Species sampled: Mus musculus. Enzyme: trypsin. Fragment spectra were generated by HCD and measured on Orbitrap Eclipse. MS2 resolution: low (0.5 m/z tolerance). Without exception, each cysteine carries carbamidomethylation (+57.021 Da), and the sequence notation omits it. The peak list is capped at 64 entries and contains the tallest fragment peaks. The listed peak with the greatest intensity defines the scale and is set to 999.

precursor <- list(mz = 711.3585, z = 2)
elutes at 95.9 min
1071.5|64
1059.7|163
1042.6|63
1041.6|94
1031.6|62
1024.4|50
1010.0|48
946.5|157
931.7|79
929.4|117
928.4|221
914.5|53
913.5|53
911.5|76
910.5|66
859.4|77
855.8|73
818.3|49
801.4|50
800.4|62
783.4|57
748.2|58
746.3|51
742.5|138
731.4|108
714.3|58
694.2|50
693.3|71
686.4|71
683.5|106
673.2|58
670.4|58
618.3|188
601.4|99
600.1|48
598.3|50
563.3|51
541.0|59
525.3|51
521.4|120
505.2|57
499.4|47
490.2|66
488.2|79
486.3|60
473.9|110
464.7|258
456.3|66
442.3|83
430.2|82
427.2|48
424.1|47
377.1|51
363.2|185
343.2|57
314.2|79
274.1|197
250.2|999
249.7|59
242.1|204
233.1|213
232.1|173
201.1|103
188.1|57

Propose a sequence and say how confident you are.
1. IQFNDLQSLLCA, probability 99%

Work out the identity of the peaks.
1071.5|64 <n/a>
1059.7|163 <b9>
1042.6|63 <n/a>
1041.6|94 <b9-H2O>
1031.6|62 <n/a>
1024.4|50 <n/a>
1010.0|48 <n/a>
946.5|157 <b8>
931.7|79 <n/a>
929.4|117 <n/a>
928.4|221 <b8-H2O>
914.5|53 <n/a>
913.5|53 <n/a>
911.5|76 <n/a>
910.5|66 <n/a>
859.4|77 <b7>
855.8|73 <n/a>
818.3|49 <n/a>
801.4|50 <n/a>
800.4|62 <n/a>
783.4|57 <n/a>
748.2|58 <n/a>
746.3|51 <n/a>
742.5|138 <n/a>
731.4|108 <b6>
714.3|58 <b6-NH3>
694.2|50 <n/a>
693.3|71 <n/a>
686.4|71 <n/a>
683.5|106 <n/a>
673.2|58 <n/a>
670.4|58 <n/a>
618.3|188 <b5>
601.4|99 <b5-NH3>
600.1|48 <n/a>
598.3|50 <n/a>
563.3|51 <y5>
541.0|59 <n/a>
525.3|51 <n/a>
521.4|120 <n/a>
505.2|57 <n/a>
499.4|47 <n/a>
490.2|66 <n/a>
488.2|79 <n/a>
486.3|60 <b4-NH3>
473.9|110 <n/a>
464.7|258 <n/a>
456.3|66 <n/a>
442.3|83 <n/a>
430.2|82 <n/a>
427.2|48 <n/a>
424.1|47 <n/a>
377.1|51 <n/a>
363.2|185 <y3>
343.2|57 <n/a>
314.2|79 <n/a>
274.1|197 <n/a>
250.2|999 <y2>
249.7|59 <n/a>
242.1|204 <b2>
233.1|213 <n/a>
232.1|173 <y2-H2O>
201.1|103 <n/a>
188.1|57 <n/a>

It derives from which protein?
Importin subunit beta-1 (Kpnb1, P70168), residues 575 to 586.

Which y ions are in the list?
y2, y3 and y5.